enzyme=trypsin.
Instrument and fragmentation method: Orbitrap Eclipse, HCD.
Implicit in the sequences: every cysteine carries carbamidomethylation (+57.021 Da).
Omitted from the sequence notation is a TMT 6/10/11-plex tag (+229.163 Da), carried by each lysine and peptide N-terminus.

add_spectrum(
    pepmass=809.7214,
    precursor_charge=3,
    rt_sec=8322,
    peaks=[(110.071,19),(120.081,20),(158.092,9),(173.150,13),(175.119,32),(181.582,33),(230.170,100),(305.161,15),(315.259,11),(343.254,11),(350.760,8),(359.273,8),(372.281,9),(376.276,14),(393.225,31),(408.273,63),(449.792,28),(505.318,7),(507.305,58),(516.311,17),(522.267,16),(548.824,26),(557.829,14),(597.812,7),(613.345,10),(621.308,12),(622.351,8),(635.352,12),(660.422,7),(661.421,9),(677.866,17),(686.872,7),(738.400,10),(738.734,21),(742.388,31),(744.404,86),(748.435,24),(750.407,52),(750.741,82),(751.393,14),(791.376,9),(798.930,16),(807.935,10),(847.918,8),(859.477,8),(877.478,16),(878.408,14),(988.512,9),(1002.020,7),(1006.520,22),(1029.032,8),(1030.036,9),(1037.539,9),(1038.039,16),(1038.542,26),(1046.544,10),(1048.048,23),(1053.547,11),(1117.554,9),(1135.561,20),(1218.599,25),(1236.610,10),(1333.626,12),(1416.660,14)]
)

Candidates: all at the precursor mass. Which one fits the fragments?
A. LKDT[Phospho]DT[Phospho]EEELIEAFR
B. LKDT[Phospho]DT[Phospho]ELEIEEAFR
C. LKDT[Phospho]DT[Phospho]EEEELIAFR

A.

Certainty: 99%
Peak assignments:
120.081 F immonium
158.092 y1-NH3+
175.119 y1+
230.170 intact tag
305.161 y2-NH3+
315.259 a1+
343.254 b1+
350.760 b2++
393.225 y3+
408.273 b3++
449.792 b4-H3PO4++
507.305 b5-H3PO4++
522.267 y4+
597.812 b6-H3PO4++
635.352 y5+
748.435 y6+
791.376 b9-H3PO4++
847.918 b10-H3PO4++
877.478 y7+
988.512 y8-H2O+
1006.520 y8+
1117.554 y9-H2O+
1135.561 y9+
1218.599 y10-H3PO4+
1333.626 y11-H3PO4+